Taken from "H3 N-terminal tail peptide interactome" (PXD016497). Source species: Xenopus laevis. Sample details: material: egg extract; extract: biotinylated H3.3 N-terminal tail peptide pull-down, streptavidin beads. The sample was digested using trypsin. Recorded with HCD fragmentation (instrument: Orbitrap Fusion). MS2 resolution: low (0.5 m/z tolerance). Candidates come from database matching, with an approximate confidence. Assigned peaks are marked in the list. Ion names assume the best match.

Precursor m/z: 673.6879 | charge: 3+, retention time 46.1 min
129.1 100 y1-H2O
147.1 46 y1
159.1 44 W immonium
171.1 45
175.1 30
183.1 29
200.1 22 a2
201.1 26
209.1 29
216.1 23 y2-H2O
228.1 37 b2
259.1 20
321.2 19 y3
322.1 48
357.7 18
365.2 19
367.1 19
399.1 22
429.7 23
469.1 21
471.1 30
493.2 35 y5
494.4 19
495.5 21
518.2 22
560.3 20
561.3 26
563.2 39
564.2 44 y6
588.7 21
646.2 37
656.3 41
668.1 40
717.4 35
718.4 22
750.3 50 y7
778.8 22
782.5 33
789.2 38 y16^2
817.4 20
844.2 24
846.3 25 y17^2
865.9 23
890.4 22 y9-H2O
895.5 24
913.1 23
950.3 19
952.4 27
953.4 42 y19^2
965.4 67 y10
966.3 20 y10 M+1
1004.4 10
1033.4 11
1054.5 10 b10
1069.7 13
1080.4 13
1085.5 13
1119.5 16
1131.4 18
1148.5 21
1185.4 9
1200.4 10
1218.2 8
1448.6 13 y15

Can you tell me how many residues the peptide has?
A total of 20 residues.

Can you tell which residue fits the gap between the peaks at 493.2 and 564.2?
The gap equals 71.0 and corresponds to alanine (A), which has a residue mass of 71.0.

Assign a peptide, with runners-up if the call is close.
INTNKPLSSVGSAWATASSK
Confidence: 99%

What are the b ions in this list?
b2 and b10.

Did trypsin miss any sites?
Count: 0.